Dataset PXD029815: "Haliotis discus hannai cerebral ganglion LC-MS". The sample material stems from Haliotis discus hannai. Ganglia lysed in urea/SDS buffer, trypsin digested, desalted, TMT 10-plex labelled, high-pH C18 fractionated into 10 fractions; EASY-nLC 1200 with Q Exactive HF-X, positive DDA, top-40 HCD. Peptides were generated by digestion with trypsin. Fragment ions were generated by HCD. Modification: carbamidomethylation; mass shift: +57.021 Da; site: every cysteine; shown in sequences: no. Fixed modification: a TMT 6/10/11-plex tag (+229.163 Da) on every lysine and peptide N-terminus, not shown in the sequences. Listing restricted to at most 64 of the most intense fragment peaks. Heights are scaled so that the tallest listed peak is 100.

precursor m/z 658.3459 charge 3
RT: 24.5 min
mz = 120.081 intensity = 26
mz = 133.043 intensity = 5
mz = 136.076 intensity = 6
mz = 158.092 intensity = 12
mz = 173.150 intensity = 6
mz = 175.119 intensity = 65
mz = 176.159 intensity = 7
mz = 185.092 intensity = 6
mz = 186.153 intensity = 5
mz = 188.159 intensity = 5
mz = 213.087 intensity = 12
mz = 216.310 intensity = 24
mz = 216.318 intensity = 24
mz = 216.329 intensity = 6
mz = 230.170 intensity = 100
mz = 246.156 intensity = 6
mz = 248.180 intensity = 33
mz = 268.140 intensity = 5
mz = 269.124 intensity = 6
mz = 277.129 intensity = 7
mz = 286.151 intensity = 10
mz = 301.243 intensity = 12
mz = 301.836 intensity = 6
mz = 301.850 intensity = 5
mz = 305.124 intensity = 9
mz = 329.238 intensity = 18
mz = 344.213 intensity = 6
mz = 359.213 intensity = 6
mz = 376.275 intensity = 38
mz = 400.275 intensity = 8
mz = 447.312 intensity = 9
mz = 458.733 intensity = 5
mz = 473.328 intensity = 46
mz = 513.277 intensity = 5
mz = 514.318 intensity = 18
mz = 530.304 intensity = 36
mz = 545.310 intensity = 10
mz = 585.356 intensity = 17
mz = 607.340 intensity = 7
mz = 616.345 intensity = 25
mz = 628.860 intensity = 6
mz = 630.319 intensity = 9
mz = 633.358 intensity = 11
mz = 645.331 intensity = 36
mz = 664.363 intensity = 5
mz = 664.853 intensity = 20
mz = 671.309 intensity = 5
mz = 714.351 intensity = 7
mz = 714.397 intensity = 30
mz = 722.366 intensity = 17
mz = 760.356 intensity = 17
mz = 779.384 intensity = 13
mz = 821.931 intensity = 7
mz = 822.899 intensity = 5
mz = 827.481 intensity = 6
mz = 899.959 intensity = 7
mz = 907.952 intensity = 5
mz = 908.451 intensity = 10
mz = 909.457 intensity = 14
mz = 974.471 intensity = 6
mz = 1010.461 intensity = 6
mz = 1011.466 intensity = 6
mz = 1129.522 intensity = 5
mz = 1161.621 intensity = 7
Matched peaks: {"y1 +R": 175.119, "y4 +NLQ": 530.304, "y5 +D": 645.331, "y6 +N[+0.9840]": 760.356, "y7^2 +R": 458.733, "y10^2 +LTE": 630.319, "y14^2": 822.899, "b1 +V": 329.238, "b2 +A": 400.275, "b3 +N": 514.318, "b4 +A": 585.356, "b5 +E": 714.397, "b6 +L": 827.481, "b9^2 +TER": 607.340, "b10^2 +N[+0.9840]": 664.853, "b11^2 +D": 722.366, "b12^2 +N": 779.384, "b14^2 +LQ": 899.959, "y1-NH3": 158.092, "y2-NH3": 286.151, "y4-NH3": 513.277, "y9-NH3": 1129.522, "a1": 301.243, "tag ion": 230.170}
Candidate: VANAELTERN[+0.9840]DNLQR
Certainty: confident, 99%
Modifications: deamidation on N10
Molecular formula: C78[13C]4H138N25[15N]O30
Share of listed intensity explained: 52%
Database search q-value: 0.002
Protein match: Paramyosin (A0A286QYA2)
Residues: 408-422
Observed mass: 1972.016 Da
Order taken from the database: T7-E8, L13-Q14